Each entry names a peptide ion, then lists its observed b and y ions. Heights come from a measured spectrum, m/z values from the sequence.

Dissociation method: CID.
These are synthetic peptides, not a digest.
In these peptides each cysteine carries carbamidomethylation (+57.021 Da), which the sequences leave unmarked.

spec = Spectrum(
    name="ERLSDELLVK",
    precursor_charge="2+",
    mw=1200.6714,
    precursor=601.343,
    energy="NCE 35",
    mz=[956.505,536.822,1055.573,843.421,472.349,730.337,246.181,916.535,478.756,359.265,422.214,286.151,803.451,716.419,486.267,528.290,365.672,399.235,1072.636,402.229,601.294,601.392,301.151,301.200],
    height=[100.0,98.7,77.1,49.0,40.4,35.3,23.0,12.6,10.5,9.3,7.1,5.7,5.7,3.6,3.4,2.7,2.4,1.8,1.1,0.1,0.1,0.1,0.1,0.1],
    annotation=["b8","y9^2","b9","b7","y4","b6","y2","y8","b8^2","y3","b7^2","b2","y7","y6","b4","b9^2","b6^2","b3","y9","y7^2","b5","y5","b5^2","y5^2"]
)

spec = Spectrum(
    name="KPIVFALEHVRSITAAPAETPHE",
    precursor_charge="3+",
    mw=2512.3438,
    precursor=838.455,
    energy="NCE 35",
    mz=[867.507,780.352,1066.597,1088.063,1038.529,1016.073,1144.605,382.172,922.427,964.995,796.470,1193.132,745.946,808.413,1023.474,929.476,851.389,690.349,951.552,769.497,872.934,898.540,1035.599,1134.667,285.119,438.307,1183.653,585.376,645.888,689.404,739.884,483.220,656.413,1136.558,916.033,1223.590,612.262,612.299,339.239,1115.123,683.299,1734.006,390.680,518.303,385.252,1379.691,426.198,1490.884,1478.760,831.988,512.241,1290.768,1662.969,1591.932,1377.800,242.114,293.192,342.153,1615.819,1744.861,1928.982,1831.059],
    height=[100.0,69.7,65.9,46.1,42.8,41.6,26.6,26.4,25.9,25.8,24.9,24.4,23.6,22.5,22.4,14.8,13.9,12.9,12.4,11.6,10.7,10.2,9.8,9.3,9.2,7.8,7.6,7.0,6.7,6.6,6.1,5.9,5.9,5.7,5.5,5.0,4.5,4.5,3.6,3.3,3.2,2.2,2.0,1.9,1.7,1.7,1.7,1.6,1.5,1.2,1.1,1.0,0.9,0.7,0.6,0.5,0.5,0.5,0.5,0.2,0.1,0.1],
    annotation=["b16^2","y7","b20^2","y20^2","y19^2","b19^2","y21^2","y3","y9","y18^2","b14^2","y22^2","b13^2","y15^2","y10","y17^2","y8","y13^2","b18^2","b7","y16^2","b8","b9","b10","y2","b4","b22^2","b5","b11^2","b12^2","y14^2","y4","b6","y11","b17^2","y12","y5","y12^2","b3","b21^2","y6","b16","y7^2","b9^2","b7^2","y13","y8^2","b13","y14","b15^2","y10^2","b11","b15","b14","b12","y4^2","b5^2","y6^2","y15","y16","y18","b17"]
)

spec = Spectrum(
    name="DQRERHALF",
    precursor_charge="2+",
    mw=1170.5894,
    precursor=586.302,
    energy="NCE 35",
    mz=[528.789,529.237,503.762,643.367,487.266,464.759,447.220,772.410,685.338,928.511,411.702,244.093,244.137,400.194,279.170,322.187,1006.518,822.397,343.172,265.122,350.207,166.086,893.434,1056.570],
    height=[100.0,100.0,4.5,4.2,2.0,1.8,1.6,1.3,1.3,0.9,0.7,0.6,0.6,0.6,0.4,0.4,0.2,0.2,0.1,0.1,0.1,0.1,0.1,0.1],
    annotation=["y8^2","b4","b8^2","y5","y4","y7^2","b7^2","y6","b5","y7","b6^2","b2","y4^2","b3","y2","y5^2","b8","b6","b5^2","b4^2","y3","y1","b7","y8"]
)

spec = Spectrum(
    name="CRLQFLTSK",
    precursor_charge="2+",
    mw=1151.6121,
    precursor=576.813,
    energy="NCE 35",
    mz=[818.434,919.482,558.282,1006.514,705.350,335.193,234.145,595.345,836.488,448.277,317.139,430.223,460.245,362.205,723.404,353.179,409.721,279.644,298.176,992.589],
    height=[100.0,85.8,84.9,45.2,44.2,43.4,34.7,28.4,19.4,18.4,16.7,13.5,12.8,7.3,4.5,4.2,3.4,1.4,1.3,0.1],
    annotation=["b6","b7","b4","b8","b5","y3","y2","y5","y7","y4","b2","b3","b7^2","y6^2","y6","b5^2","b6^2","b4^2","y5^2","y8"]
)

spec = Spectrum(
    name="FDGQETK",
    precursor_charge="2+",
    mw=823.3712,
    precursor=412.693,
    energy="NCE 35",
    mz=[562.283,263.103,677.310,248.160,678.273,577.225,377.203,147.113,505.262,448.183,320.124,339.159,253.134],
    height=[100.0,43.8,27.1,15.1,9.0,7.1,6.8,4.4,2.8,2.4,2.3,1.3,0.1],
    annotation=["y5","b2","y6","y2","b6","b5","y3","y1","y4","b4","b3","y6^2","y4^2"]
)